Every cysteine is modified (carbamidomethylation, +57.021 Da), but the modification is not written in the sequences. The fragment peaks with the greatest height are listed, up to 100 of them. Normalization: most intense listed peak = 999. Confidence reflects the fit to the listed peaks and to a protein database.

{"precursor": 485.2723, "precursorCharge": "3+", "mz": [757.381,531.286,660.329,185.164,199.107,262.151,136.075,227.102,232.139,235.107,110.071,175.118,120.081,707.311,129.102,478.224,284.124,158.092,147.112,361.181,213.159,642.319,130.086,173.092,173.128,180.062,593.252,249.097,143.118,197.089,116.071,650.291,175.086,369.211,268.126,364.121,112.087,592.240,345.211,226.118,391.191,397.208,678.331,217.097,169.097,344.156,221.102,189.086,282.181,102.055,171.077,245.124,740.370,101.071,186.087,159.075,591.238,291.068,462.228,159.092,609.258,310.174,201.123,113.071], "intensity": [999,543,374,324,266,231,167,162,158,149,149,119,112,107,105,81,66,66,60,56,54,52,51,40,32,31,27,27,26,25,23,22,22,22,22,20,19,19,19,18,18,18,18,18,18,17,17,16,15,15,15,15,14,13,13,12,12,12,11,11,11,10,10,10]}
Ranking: {"AGVEKLVPEGIEGR": "probable"}
Mods: none | Formula: C63H108N18O21 | Precursor error: +1.0 ppm | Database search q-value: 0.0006 | Neutral mass: 1452.795 Da
Assignments: 101.07 [a2] | 102.06 [E immonium] | 112.09 [R-NH3 immonium] | 158.09 [y1-NH3] | 175.12 [y1] | 185.16 [int. LV-CO] | 199.11 [int. PE-CO] | 213.16 [int. LV] | 227.10 [int. PE] | 232.14 [y2] | 284.12 [int. PEG] | 344.16 [y3-NH3] | 361.18 [y3] | 397.21 [int. PEGI] | 531.29 [y5] | 642.32 [y6-H2O] | 660.33 [y6] | 757.38 [y7]

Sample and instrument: The digest was prepared with trypsin. The instrument was Q Exactive. Fragments with a clear isotope pattern were recalculated as singly charged ions.